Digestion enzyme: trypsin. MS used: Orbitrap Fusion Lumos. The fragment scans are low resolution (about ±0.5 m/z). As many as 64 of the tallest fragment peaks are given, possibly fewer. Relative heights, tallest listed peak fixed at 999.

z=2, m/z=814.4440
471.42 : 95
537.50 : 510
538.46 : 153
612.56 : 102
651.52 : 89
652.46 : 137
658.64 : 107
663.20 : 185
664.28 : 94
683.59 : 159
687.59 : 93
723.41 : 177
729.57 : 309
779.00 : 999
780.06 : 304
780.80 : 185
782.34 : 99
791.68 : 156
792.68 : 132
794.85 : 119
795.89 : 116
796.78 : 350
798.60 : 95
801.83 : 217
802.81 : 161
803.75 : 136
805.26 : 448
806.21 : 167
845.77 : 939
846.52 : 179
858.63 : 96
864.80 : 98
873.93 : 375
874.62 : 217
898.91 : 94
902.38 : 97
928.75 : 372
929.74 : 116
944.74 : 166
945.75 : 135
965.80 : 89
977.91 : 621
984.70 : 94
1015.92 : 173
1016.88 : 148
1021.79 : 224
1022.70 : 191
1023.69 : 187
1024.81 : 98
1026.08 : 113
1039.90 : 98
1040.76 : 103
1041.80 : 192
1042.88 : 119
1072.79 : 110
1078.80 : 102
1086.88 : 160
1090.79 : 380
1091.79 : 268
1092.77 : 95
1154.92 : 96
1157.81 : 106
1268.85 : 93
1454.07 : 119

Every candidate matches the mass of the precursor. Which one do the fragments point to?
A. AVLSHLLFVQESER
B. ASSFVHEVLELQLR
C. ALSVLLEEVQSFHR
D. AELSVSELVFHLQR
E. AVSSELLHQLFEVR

Candidate E. b and y ions matched: 4 for A, 3 for B, 3 for C, 5 for D and 10 for E.

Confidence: almost certain
Peak annotations: 729.57 y12++; 779.00 y13++; 791.68 y6; 805.26 prec-H2O++; 928.75 y7; 929.74 y7 13C; 965.80 b9; 1041.80 y8; 1042.88 y8 13C; 1078.80 b10; 1154.92 y9; 1454.07 b13